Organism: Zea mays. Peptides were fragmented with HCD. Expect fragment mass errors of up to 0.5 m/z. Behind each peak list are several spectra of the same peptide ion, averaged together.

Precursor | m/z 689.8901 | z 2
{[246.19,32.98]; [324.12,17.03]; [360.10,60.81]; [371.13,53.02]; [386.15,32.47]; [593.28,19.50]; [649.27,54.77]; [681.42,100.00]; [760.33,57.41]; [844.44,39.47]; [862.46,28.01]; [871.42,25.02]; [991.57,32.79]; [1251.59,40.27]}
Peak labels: no assignments
Likeliest peptide: no peptide assigned